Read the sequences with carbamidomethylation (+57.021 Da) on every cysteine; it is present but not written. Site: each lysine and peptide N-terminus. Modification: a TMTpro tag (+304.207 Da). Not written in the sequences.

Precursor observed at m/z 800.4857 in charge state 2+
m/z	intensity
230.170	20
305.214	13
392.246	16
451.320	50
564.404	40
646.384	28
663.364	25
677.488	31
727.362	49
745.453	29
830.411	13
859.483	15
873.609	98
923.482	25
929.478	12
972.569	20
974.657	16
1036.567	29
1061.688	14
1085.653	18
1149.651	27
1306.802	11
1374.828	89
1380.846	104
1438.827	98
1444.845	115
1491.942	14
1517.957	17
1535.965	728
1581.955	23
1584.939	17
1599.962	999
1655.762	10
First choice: SM[Oxidation]STPVILK
Assignment confidence: 90%
Other possibilities: -
PTMs: oxidation on M2
Calculated mass: 1598.9563 Da
Protein match: Acyl-CoA thioesterase 9 (Acot9, F7ETS0)
Peak labels: 451.320 -> y1, 564.404 -> y2, 677.488 -> y3, 873.609 -> y5, 974.657 -> y6, 1061.688 -> y7, 392.246 -> b1, 727.362 -> b4, 923.482 -> b6, 1036.567 -> b7, 1149.651 -> b8, 663.364 -> b4-CH4SO, 859.483 -> b6-CH4SO, 972.569 -> b7-CH4SO, 1085.653 -> b8-CH4SO, 1599.962 -> precursor, 305.214 -> intact tag
Another precursor seems to contribute: INNVPAEGENEVNNELANR (3+, m/z 800.74): 646.384 -> b3, 745.453 -> b4, 830.411 -> y7, 929.478 -> y8, 1655.762 -> y15

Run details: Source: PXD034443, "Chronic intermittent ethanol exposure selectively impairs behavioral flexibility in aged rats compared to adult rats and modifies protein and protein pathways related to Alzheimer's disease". The sample derives from Rattus norvegicus. The sample: material: hippocampus; time: young adult (8 weeks old at start); tmt mix: ethanol gavage and water gavage rats; fraction: 11. Proteolysis was carried out with trypsin. Data were collected on Q Exactive HF.